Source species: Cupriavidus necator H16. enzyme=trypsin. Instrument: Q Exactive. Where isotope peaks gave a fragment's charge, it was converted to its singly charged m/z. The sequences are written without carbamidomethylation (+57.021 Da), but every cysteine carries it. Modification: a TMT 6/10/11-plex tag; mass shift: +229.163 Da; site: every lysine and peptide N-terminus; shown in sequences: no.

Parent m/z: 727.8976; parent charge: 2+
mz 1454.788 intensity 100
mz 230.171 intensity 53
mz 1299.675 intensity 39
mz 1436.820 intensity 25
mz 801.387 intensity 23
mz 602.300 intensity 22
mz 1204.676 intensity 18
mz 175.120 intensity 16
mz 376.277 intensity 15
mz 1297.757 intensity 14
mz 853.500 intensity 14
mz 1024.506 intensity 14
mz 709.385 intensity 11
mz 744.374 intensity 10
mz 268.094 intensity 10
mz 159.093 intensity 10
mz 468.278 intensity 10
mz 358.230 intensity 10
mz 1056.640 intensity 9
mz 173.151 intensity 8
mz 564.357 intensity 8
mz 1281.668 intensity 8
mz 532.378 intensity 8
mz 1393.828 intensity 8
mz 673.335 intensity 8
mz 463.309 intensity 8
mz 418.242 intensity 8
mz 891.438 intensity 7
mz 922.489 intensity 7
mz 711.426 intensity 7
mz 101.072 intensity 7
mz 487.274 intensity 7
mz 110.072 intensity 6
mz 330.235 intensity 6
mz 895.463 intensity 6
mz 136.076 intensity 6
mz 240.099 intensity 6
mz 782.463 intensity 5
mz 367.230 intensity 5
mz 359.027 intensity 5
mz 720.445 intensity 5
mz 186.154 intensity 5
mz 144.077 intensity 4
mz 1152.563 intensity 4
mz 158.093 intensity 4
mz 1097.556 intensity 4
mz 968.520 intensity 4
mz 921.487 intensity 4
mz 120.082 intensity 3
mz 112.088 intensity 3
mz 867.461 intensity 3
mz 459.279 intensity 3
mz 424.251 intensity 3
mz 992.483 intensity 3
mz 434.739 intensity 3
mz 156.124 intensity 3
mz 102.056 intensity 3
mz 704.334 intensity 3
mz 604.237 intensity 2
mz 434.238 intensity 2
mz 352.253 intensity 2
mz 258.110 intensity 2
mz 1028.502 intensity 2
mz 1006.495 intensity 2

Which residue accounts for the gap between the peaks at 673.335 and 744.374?
Observed difference: 71.039. Matching residue: alanine (A). Residue mass: 71.037.

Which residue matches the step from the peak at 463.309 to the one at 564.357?
Gap 101.048: threonine (T), residue mass 101.048.

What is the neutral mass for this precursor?
The m/z less the proton mass (1.00728), all multiplied by 2, is 1453.781 Da.

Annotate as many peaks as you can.
101.072,Q immonium
102.056,E immonium
120.082,F immonium
230.171,tag ion
258.110,internal DAA
330.235,a1
358.230,b1
376.277,y1
459.279,a2
463.309,y2
487.274,b2
564.357,y3
602.300,b3
673.335,b4
711.426,y4
744.374,b5
782.463,y5
853.500,y6
891.438,b6
968.520,y7
992.483,b7
1454.788,prec

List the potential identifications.
QEDAAFTSK
Probability correct: 99%

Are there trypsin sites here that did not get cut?
There are none.

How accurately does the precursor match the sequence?
The calculated value is m/z 727.8982, and the resulting error is -0.8 ppm.

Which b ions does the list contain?
b1, b2, b3, b4, b5, b6 and b7.

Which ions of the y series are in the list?
y1, y2, y3, y4, y5, y6 and y7.